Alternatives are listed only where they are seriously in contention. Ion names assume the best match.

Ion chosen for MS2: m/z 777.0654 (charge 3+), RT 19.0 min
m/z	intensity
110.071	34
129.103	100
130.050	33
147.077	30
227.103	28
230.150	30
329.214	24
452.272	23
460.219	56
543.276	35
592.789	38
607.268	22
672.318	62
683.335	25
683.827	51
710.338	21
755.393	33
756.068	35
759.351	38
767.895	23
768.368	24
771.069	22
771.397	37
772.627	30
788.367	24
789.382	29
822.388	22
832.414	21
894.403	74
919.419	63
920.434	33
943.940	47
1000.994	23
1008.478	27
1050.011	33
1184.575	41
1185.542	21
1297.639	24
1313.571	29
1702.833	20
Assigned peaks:
* 822.388 = y7
* 919.419 = y8 +P
* 460.219 = y8²⁺
* 1184.575 = b11
* 592.789 = b11²⁺
* 1297.639 = b12 +I
* 129.103 = y1-H2O
* 147.077 = y2-NH3²⁺
* 771.069 = precursor-H2O³⁺
* 771.397 = precursor-NH3³⁺
Candidate: TVNNRGVEANEILPPNM(+15.99)PGYK - 60%
Neutral mass: 2328.174 Da

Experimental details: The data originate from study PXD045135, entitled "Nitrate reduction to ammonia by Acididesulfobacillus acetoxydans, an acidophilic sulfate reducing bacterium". Sample origin: Acididesulfobacillus acetoxydans. Experimental condition: strain: DSM 29876; material: cells; medium: anoxic basal medium with glycerol and yeast extract; time: mid-exponential phase; treatment: sulfate as electron acceptor (20 mM sulfate). Digestion was done with trypsin. The instrument was Orbitrap Exploris 480, and the fragmentation method was HCD.